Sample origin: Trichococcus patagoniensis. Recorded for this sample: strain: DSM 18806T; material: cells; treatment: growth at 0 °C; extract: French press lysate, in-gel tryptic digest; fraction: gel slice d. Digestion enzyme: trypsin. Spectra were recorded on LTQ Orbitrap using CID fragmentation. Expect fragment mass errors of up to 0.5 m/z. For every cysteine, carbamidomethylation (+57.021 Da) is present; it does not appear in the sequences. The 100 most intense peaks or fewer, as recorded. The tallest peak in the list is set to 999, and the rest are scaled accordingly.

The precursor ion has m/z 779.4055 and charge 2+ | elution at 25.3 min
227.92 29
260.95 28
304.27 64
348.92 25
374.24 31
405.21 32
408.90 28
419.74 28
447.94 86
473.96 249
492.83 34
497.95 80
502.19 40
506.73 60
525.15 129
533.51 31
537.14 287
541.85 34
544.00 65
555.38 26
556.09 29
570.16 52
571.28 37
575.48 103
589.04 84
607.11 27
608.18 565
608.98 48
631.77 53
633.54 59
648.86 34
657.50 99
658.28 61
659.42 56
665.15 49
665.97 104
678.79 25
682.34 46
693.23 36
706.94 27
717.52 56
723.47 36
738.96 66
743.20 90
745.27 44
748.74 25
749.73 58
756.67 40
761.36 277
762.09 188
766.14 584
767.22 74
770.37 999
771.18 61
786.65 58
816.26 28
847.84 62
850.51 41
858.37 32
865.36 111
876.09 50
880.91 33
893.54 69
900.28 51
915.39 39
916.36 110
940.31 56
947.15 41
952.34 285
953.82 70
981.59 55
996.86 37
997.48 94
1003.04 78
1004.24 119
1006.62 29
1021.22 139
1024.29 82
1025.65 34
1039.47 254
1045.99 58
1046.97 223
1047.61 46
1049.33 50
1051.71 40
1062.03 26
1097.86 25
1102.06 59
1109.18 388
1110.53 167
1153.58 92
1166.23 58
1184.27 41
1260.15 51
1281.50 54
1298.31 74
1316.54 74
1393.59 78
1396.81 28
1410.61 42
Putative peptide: QLYNSSVTQYNIK
Conf.: high, 99%
Molecular formula: C69H108N18O23
Calculated mass: 1556.7835 Da
Mass error: +8.3 ppm
From protein: LemA protein (C8U37_11740, A0A2T5IF42)
Protein's organism: Trichococcus patagoniensis
Neutral mass: 1556.796 Da
Fragment matches:
- 374.24: y3
- 405.21: b3
- 502.19: b4-NH3
- 537.14: y4
- 589.04: b5-NH3
- 693.23: b6
- 766.14: y6
- 767.22: y6 isotope
- 770.37: parent-H2O^2+
- 865.36: y7
- 952.34: y8
- 1004.24: b9-NH3
- 1021.22: b9
- 1039.47: y9
- 1153.58: y10
- 1184.27: b10
- 1281.50: b11-NH3
- 1316.54: y11
- 1393.59: b12-H2O